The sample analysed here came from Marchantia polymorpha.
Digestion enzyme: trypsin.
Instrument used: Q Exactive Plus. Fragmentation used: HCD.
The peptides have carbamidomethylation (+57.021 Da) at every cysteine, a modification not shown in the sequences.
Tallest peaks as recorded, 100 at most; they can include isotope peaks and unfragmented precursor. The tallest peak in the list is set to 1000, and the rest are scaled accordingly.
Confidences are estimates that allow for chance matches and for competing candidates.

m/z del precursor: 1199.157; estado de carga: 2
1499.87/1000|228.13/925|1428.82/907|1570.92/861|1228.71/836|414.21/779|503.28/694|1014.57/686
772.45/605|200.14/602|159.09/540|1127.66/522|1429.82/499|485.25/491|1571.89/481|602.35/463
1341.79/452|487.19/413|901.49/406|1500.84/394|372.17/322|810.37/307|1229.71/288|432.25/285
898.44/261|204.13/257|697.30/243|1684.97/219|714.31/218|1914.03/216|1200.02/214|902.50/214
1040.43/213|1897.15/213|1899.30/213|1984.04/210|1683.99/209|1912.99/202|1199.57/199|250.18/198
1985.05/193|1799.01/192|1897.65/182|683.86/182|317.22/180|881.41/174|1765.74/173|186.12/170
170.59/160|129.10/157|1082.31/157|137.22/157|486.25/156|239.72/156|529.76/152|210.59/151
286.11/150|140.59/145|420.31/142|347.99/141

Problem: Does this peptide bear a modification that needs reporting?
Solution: Modifications to report: none.

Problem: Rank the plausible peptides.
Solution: NIWANDLAASLTLLEGLVADLGK (very high)

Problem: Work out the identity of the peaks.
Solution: 204.13 -> y2; 317.22 -> y3; 432.25 -> y4; 503.28 -> y5; 602.35 -> y6; 772.45 -> y8; 901.49 -> y9; 1014.57 -> y10; 1127.66 -> y11; 1228.71 -> y12; 1341.79 -> y13; 1428.82 -> y14; 1499.87 -> y15; 1570.92 -> y16; 1683.99 -> y17; 1799.01 -> y18; 228.13 -> b2; 414.21 -> b3; 485.25 -> b4; 714.31 -> b6; 898.44 -> b8; 129.10 -> y1-H2O; 186.12 -> y2-H2O; 486.25 -> y5-NH3; 697.30 -> b6-NH3; 810.37 -> b7-NH3; 881.41 -> b8-NH3; 200.14 -> a2; 372.17 -> WAN internal; 487.19 -> WAND internal; 159.09 -> W immonium; 902.50 -> y9 iso1; 1229.71 -> y12 iso1; 1429.82 -> y14 iso1

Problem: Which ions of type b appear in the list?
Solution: b2, b3, b4, b6 and b8.